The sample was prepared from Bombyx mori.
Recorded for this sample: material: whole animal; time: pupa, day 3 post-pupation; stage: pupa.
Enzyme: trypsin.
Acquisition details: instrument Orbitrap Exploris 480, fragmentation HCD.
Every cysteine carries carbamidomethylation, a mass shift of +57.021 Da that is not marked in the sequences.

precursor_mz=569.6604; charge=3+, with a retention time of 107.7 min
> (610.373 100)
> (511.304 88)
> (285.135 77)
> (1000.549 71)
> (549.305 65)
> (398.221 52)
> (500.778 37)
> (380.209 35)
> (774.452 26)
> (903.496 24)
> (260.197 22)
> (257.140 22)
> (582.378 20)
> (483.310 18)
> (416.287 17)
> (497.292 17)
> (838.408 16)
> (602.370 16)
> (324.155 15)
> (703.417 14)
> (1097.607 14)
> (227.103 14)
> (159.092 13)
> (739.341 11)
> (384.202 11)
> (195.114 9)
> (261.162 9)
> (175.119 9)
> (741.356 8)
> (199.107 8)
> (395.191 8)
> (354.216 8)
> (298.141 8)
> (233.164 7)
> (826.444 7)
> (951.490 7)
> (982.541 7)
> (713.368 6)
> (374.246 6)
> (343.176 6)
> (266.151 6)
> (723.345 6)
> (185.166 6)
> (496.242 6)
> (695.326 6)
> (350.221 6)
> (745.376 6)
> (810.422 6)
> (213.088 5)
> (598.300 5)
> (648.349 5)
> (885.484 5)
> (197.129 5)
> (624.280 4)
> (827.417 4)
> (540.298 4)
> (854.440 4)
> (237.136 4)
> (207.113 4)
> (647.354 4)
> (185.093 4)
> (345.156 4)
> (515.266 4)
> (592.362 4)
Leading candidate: HFLIVPPEATWGVLK - confident
Calculated monoisotopic mass: 1705.9556 Da
Cleavages seen: 11 of 14
Precursor neutral mass: 1705.959 Da
Order not fixed by the main ion series: H1-F2, G12-V13, L14-K15
Explained peaks: {"imm W": 159.09, "internal PP": 195.11, "internal VP": 197.13, "internal PE-CO": 199.11, "internal PE": 227.10, "internal FL-CO": 233.16, "a2": 257.14, "y2": 260.20, "internal FL": 261.16, "b2": 285.14, "internal PEA": 298.14, "internal PPE": 324.16, "internal WGV": 343.18, "internal TWG": 345.16, "b6++": 354.22, "internal FLI": 374.25, "b3-H2O": 380.21, "internal PPEA": 395.19, "b3": 398.22, "y4": 416.29, "a4": 483.31, "internal PPEAT": 496.24, "y9++": 500.78, "b4": 511.30, "y10-H2O++": 540.30, "y10++": 549.31, "a5": 582.38, "b5-H2O": 592.36, "y5": 602.37, "b5": 610.37, "y6": 703.42, "y7": 774.45, "y8-H2O": 885.48, "y8": 903.50, "y9-H2O": 982.54, "y9": 1000.55, "y10": 1097.61}